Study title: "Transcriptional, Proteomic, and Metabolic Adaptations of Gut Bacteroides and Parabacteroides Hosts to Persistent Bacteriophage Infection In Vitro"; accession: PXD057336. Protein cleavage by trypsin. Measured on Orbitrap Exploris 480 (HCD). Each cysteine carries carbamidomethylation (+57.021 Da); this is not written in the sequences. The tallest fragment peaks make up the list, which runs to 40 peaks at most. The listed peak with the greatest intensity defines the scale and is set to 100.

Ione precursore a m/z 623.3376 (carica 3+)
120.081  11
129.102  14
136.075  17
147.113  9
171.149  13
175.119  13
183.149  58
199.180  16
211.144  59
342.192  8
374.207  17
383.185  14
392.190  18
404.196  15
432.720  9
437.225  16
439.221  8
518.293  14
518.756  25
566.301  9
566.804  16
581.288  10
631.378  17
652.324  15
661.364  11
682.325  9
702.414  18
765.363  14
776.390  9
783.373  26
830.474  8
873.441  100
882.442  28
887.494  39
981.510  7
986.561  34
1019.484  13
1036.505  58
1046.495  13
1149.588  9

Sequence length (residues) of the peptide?
Its length is 17 residues.

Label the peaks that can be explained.
- y1+, 175.119
- b3+, 342.192
- b7-H2O++, 383.185
- b7++, 392.190
- b8-H2O++, 432.720
- y4+, 518.293
- y5+, 631.378
- b6+, 682.325
- y6+, 702.414
- b7-H2O+, 765.363
- b7+, 783.373
- y7+, 830.474
- b8+, 882.442
- y8+, 887.494
- b9+, 981.510
- y9+, 986.561

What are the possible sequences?
RANPENTVVGQAITLER (prob. 0.99)

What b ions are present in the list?
b3, b6, b7, b8 and b9.

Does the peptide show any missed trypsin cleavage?
Count: 1. Location: after R1.

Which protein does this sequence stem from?
RagB/SusD family nutrient uptake outer membrane protein (DWX27_19525, A0AAQ0RR61, Bacteroides intestinalis), residues 388 to 404.